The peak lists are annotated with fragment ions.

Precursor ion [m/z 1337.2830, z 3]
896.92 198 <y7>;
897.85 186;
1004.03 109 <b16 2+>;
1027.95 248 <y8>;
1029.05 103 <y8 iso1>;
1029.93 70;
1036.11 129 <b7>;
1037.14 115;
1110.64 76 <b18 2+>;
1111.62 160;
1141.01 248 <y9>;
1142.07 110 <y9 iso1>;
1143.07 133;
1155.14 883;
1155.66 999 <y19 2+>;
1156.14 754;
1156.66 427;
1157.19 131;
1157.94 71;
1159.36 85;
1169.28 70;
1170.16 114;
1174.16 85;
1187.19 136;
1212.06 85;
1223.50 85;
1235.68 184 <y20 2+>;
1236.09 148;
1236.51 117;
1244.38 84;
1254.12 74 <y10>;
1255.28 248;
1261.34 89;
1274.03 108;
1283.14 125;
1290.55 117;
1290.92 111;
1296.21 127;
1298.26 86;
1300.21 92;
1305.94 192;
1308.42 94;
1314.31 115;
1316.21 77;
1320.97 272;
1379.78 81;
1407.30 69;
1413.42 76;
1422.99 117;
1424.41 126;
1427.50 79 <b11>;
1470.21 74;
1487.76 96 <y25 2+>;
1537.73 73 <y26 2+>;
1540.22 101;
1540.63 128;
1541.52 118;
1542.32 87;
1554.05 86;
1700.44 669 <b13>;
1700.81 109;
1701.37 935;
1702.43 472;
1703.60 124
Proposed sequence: (tmt)-DTVNLYTSSGC(cam)LC(cam)PPLNVNEEYIIMGYEDEER, 0.90
Modifications: a TMT 6/10/11-plex tag on the N-terminus, carbamidomethylation on C11 and carbamidomethylation on C13 | Calculated monoisotopic mass: 4008.8270 Da | Precursor error: +0.0 ppm | Share of listed intensity explained: 29% | Cleavages seen: 11 of 31 | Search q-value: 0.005 | Taxon: Homo sapiens | Measured neutral mass: 4008.827 Da

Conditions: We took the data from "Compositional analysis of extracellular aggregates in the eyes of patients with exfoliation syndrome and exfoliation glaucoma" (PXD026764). The sample derives from Homo sapiens. Capsules decellularized, lysed in SDS, S-trap trypsin digestion, TMT 11-plex labeling, pH 9 reversed-phase step elution by ACN percentage, then low-pH C18 nanoLC on Orbitrap Fusion with MS3 reporter detection. Experimental condition: material: lens capsule; fraction: 21% acetonitrile elution step. Digestion: trypsin. Acquired on Orbitrap Fusion with CID. Expect fragment mass errors of up to 0.5 m/z.